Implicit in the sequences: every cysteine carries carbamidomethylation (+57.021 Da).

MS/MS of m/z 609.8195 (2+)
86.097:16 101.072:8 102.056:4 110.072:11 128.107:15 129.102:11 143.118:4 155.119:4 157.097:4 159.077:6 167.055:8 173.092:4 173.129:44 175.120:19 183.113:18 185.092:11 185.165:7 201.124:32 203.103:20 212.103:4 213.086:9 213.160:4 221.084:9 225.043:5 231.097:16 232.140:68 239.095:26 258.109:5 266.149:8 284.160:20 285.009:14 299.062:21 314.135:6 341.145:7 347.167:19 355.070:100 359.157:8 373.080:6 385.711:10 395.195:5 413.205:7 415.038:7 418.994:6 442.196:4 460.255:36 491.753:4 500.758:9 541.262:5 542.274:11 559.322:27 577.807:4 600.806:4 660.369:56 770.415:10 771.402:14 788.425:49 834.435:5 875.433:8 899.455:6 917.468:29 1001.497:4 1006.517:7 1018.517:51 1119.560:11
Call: VTTEQTVLDGR
Posterior probability: 99%
Mods: none; Calculated monoisotopic mass: 1217.6252 Da; Mass error: -0.6 ppm; Intensity explained: 67%; Taxon: Frankia alni; Observed mass: 1217.624 Da; Order not shown by the fragments: none
Peaks accounted for: 86.10 -> Imm-L/I, 101.07 -> Imm-Q, 102.06 -> Imm-E, 173.13 -> a(2), 175.12 -> y(1), 183.11 -> b(2)-H2O, 185.09 -> internal TT-H2O, 185.17 -> internal VL-CO, 201.12 -> b(2), 203.10 -> internal TT, 213.09 -> internal TE-H2O, 213.16 -> internal VL, 231.10 -> internal TE, 232.14 -> y(2), 258.11 -> internal EQ, 284.16 -> b(3)-H2O, 341.15 -> internal TEQ-H2O, 347.17 -> y(3), 359.16 -> internal TEQ, 385.71 -> y(7)-H2O++, 413.21 -> b(4)-H2O, 460.26 -> y(4), 500.76 -> y(9)-H2O++, 541.26 -> b(5)-H2O, 559.32 -> y(5), 660.37 -> y(6), 770.42 -> y(7)-H2O, 771.40 -> y(7)-NH3, 788.43 -> y(7), 899.46 -> y(8)-H2O, 917.47 -> y(8), 1001.50 -> y(9)-NH3, 1018.52 -> y(9), 1119.56 -> y(10)

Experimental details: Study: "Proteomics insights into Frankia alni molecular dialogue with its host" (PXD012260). In terms of species, the sample is from Frankia alni ACN14a. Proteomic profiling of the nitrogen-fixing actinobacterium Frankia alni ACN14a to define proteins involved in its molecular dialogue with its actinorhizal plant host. Sample conditions: strain: ACN14a. Protease used: trypsin. The instrument used was Q Exactive.